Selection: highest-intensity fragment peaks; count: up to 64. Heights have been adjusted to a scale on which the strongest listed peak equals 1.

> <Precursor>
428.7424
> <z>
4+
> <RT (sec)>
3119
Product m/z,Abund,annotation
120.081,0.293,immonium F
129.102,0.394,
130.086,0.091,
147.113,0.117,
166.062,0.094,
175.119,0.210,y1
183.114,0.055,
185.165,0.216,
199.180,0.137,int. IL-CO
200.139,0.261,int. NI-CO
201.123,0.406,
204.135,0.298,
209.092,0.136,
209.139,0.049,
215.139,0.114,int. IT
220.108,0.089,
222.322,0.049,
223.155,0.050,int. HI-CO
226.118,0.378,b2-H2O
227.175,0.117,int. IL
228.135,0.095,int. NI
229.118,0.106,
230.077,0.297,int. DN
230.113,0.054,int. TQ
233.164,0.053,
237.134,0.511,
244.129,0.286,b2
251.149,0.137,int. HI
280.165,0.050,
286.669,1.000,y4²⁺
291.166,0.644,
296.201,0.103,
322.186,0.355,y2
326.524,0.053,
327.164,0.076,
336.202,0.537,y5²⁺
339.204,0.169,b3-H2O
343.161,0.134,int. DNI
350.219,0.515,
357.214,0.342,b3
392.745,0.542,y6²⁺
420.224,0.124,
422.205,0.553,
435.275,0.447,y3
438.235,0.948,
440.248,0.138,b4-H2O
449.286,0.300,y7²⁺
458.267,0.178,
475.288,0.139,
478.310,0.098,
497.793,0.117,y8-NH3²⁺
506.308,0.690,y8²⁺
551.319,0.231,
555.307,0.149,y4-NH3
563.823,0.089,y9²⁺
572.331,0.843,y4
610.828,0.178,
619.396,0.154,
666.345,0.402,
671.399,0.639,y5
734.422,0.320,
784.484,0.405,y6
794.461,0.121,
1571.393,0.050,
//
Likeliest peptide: DKITQDNILVHIFR (0.99)
Elemental formula: C77H126N22O22
Monoisotopic mass: 1710.9417 Da
Precursor error: -0.7 ppm
Backbone bonds with an ion: 11 of 13
Protein match: Uncharacterized protein (PSYICH_LOCUS2143, A0A9P0CI49)
Residues: 95-108
Measured neutral mass: 1710.940 Da
Order not shown by the fragments: D1-K2, T4-Q5
Further peaks fit a co-eluting peptide: VHLVGIDIFSGK, charge 3, m/z 428.91; its peaks: 147.113 y1 | 204.135 y2 | 237.134 b2 | 291.166 y3 | 350.219 b3 | 438.235 y4 | 551.319 y5 | 619.396 b6 | 666.345 y6 | 734.422 b7

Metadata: Biological source: Psylliodes chrysocephalus. The sample: material: whole body, adult females (pool of 4). Proteins were subjected to digestion with trypsin. For these measurements the instrument was Q Exactive and fragmentation was done by HCD.